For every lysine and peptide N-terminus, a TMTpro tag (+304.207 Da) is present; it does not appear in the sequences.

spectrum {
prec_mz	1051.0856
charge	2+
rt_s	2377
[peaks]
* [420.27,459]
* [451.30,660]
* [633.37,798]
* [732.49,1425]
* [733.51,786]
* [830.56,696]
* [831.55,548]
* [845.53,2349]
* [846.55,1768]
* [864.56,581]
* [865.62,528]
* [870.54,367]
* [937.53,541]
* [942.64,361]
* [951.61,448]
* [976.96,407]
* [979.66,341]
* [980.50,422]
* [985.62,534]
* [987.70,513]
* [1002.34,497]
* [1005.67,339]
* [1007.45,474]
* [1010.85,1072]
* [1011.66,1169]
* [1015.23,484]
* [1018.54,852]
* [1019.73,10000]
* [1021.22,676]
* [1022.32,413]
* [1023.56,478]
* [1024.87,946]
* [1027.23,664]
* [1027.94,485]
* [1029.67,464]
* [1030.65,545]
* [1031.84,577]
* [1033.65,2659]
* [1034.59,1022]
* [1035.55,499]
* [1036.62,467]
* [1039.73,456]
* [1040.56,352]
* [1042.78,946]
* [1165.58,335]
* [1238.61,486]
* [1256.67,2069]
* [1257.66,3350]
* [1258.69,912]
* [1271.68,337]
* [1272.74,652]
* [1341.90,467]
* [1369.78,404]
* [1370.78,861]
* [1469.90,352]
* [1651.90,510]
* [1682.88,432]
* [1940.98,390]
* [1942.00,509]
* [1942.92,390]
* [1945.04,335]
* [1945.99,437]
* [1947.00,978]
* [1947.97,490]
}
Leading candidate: EQAVIPLTDSEYK, probability 0.99
Matched intensity: 19%; Cleavages seen: 6 of 12; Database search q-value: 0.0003; From protein: OTU domain-containing protein 7B (OTUD7B, Q6GQQ9); Organism: Homo sapiens; Measured neutral mass: 2100.157 Da; Order taken from the database: E1-A3, L7-D9, S10-Y12
Ion assignments: 845.53: b5 | 1256.67: y8 | 732.49: b4 | 633.37: b3 | 733.51: b4 iso1 | 830.56: y4 | 451.30: y1 | 1238.61: y8-H2O | 1369.78: y9 | 942.64: b6 | 1469.90: b11-H2O | 1271.68: b9

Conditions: Origin (species): Homo sapiens. Conditions of this sample: strain: HEK293T; material: cultured cells; extract: AHA-labelled newly synthesized proteins, streptavidin enrichment. The protease used was trypsin. Data were collected with CID fragmentation on Orbitrap Fusion Lumos. Expect fragment mass errors of up to 0.5 m/z.